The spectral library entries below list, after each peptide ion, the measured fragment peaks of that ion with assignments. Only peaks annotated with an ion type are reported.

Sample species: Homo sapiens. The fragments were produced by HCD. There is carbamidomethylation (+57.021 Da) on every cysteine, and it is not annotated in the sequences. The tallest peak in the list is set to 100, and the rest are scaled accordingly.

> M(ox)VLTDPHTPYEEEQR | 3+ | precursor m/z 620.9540
110.072 13 H immonium
136.076 7 Y immonium
175.119 6 y_1
183.114 4 b_2-CH4SO
207.126 4 int PH-CO
219.117 50 a_2
235.119 100 int PH
239.114 7 int HT
247.112 24 b_2
296.197 11 b_3-CH4SO
303.178 17 y_2
336.167 11 int PHT
360.195 21 b_3
432.222 4 y_3
512.273 6 b_5-CH4SO
517.234 7 y_8-H2O++
561.264 8 y_4
576.265 3 b_5
585.763 13 y_9-H2O++
634.291 26 y_10-H2O++
643.295 11 y_10++
690.307 8 y_5
853.372 7 y_6
933.401 3 y_7-NH3
950.423 71 y_7
1033.461 26 y_8-H2O
1051.472 26 y_8
Est. probability: 0.99

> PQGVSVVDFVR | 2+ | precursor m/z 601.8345
120.082 17 F immonium
129.103 9 int GV-CO
157.098 5 int GV
175.120 12 y_1
198.125 15 a_2
226.120 46 b_2
283.143 21 b_3
354.218 12 a_4
382.212 11 b_4
421.260 21 y_3
536.287 8 y_4
544.307 8 y_10-H2O++
593.323 13 precursor-NH3++
635.357 16 y_5
734.425 10 y_6
821.458 57 y_7
920.526 13 y_8
977.550 100 y_9
1088.583 13 y_10-NH3
1105.609 17 y_10
Est. probability: 0.99

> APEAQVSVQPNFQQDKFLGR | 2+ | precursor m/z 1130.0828
199.109 11 int PE-CO
200.103 8 int AQ
227.104 33 int PE
232.141 20 y_2
298.141 49 b_3
315.167 9 int QVS
345.226 15 y_3
369.177 11 b_4
386.205 9 int AQVS
426.201 41 int PEAQ
492.297 28 y_4
497.234 30 b_5
525.268 24 int PEAQV
568.313 14 a_6
579.287 9 b_6-NH3
596.307 50 b_6
620.391 74 y_5
665.329 15 b_7-H2O
683.342 14 b_7
735.426 10 y_6
764.396 29 b_8-H2O
782.405 22 b_8
863.482 9 y_7
882.474 8 a_9
892.457 17 b_9-H2O
910.468 44 b_9
981.513 12 y_17++
982.022 16 y_17++ isotope
1121.090 13 precursor-H2O++
1121.575 42 b_11
1349.702 100 y_11
1460.738 22 y_12-NH3
1477.772 21 y_12
1478.767 22 y_12 isotope
1576.849 11 y_13
1639.765 9 b_15
1663.865 31 y_14
Est. probability: 0.99

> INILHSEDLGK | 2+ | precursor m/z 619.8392
110.071 26 H immonium
129.102 36 y_1-H2O
130.086 13 y_1-NH3
147.112 22 y_1
186.123 7 y_2-H2O
200.139 19 a_2
204.134 30 y_2
211.106 12 b_2-NH3
225.097 5 int HS
228.134 100 b_2
251.149 7 int LH
317.219 24 y_3
341.218 25 b_3
393.194 11 y_7++
449.733 7 y_8++
469.164 13 int HSED
506.275 5 y_9++
561.286 6 y_5
563.295 6 y_10++
648.319 24 y_6
767.370 6 y_7-H2O
785.377 36 y_7
898.455 23 y_8
922.457 10 b_8
1011.536 7 y_9
Est. probability: 0.99

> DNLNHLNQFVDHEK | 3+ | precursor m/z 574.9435
110.071 35 H immonium
120.081 58 F immonium
129.103 11 y_1-H2O
202.082 14 a_2
212.067 21 b_2-H2O
213.050 17 b_2-NH3
230.077 69 b_2
252.109 23 int NH
253.093 16 int DH
267.108 14 int HE
276.155 13 y_2
352.162 11 int VDH
365.194 18 int LNH
413.213 47 y_3
466.713 13 b_8-NH3++
475.229 12 b_8++
479.232 11 int NLNH
481.206 11 int VDHE
510.229 17 y_4-H2O
528.241 62 y_4
609.299 15 y_5-H2O
627.308 100 y_5
633.815 24 y_10++
682.327 22 y_11-NH3++
690.837 23 y_11++
707.348 14 b_6
738.866 12 y_12-NH3++
747.380 22 y_12++
774.376 61 y_6
821.387 28 b_7
885.420 18 y_7-NH3
932.418 13 b_8-NH3
949.453 23 b_8
1016.480 18 y_8
1129.564 15 y_9
Est. probability: 0.99